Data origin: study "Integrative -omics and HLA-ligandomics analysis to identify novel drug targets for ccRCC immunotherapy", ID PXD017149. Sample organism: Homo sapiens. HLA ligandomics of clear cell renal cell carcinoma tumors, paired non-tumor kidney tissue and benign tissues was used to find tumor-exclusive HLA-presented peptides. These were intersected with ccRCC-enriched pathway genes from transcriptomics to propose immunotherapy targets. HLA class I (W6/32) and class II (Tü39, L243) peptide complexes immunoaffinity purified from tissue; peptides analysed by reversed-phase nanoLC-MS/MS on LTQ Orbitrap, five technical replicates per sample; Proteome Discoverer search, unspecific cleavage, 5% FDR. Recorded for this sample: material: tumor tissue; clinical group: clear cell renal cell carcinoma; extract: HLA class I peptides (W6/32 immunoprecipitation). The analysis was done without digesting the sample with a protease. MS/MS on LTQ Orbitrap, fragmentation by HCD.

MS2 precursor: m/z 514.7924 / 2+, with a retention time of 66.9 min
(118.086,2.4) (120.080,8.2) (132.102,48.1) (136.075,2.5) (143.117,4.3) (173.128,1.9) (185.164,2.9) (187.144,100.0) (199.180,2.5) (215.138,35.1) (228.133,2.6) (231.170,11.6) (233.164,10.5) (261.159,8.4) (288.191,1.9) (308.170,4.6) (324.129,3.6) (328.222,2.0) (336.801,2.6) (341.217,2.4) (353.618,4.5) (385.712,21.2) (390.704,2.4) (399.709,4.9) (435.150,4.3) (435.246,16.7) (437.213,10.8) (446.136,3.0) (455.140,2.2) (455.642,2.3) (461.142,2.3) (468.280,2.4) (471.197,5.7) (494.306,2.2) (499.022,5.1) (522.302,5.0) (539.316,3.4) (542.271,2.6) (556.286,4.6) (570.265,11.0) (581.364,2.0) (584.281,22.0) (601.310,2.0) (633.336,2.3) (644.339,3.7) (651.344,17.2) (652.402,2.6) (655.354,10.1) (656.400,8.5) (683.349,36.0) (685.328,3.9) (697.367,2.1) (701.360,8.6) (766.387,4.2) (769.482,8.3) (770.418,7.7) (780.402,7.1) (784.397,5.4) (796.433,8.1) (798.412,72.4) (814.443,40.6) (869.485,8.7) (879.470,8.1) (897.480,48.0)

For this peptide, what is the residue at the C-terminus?
Leucine or isoleucine, L/I.

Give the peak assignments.
y1 = 132.102, y2 = 231.170, y5 = 644.339, y6 = 701.360, y7 = 814.443, b2 = 215.138, b3 = 328.222, b5 = 522.302, b6 = 651.344, b7 = 798.412, b7²⁺ = 399.709, b8 = 897.480, y6-H2O = 683.349, y7-H2O = 796.433, b6-H2O = 633.336, b7-H2O = 780.402, b7-H2O²⁺ = 390.704, b8-H2O = 879.470, a2 = 187.144, a5 = 494.306, a7 = 770.418, a8 = 869.485, internal LGH = 308.170, internal GHE = 324.129, internal LGHE = 437.213, internal GHEF = 471.197, imm(F) = 120.080

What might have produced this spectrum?
  TLLGHEFVL - firm

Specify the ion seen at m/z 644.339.
The identity of the m/z 644.339 peak is y5: the last 5 residues (HEFVL), charge 1+.